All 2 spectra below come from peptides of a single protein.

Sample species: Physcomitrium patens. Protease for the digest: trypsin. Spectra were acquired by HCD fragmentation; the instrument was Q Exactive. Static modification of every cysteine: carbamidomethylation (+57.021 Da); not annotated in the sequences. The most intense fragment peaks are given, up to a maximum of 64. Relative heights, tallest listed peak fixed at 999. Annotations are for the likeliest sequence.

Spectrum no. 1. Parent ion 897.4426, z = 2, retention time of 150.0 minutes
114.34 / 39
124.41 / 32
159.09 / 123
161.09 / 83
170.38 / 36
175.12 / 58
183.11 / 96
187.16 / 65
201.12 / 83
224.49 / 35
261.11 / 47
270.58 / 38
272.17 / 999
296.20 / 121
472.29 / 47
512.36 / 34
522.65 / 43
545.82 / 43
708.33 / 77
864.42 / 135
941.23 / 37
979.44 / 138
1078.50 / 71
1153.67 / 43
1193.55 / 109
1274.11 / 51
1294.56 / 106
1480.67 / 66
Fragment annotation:
y2: 272.17
y9: 979.44
y8: 864.42
W immonium: 159.09
b3-H2O: 296.20
y11: 1193.55
b2-H2O: 183.11
b2: 201.12
y6: 708.33
y10: 1078.50
y13: 1480.67
y1: 175.12
Possible identities:
1) VTIWTDVDGVYSADPR	99%

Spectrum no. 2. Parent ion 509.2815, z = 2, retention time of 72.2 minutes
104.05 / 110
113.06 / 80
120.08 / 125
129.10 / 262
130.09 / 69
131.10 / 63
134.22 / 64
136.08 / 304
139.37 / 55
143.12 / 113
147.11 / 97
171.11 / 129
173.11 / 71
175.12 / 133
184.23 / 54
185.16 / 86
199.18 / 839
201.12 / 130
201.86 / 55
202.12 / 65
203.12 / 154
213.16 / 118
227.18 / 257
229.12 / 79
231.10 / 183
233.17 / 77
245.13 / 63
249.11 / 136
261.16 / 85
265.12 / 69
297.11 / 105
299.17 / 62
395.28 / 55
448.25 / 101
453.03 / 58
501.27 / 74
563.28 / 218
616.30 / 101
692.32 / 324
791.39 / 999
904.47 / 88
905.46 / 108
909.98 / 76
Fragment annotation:
y7: 791.39
a2: 199.18
y6: 692.32
b2: 227.18
y5: 563.28
y1: 175.12
int VE-CO: 201.12
int IV: 213.16
y4: 448.25
y8: 904.47
int IV-CO: 185.16
int VE: 229.12
Possible identities:
1) IIVEDSSVR	99%

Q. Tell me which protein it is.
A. ACT domain-containing protein (LOC112277534, A0A2K1IDZ6).

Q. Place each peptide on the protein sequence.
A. IIVEDSSVR (122-130), VTIWTDVDGVYSADPR (322-337).

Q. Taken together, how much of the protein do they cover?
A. 25 of 930 residues (3%).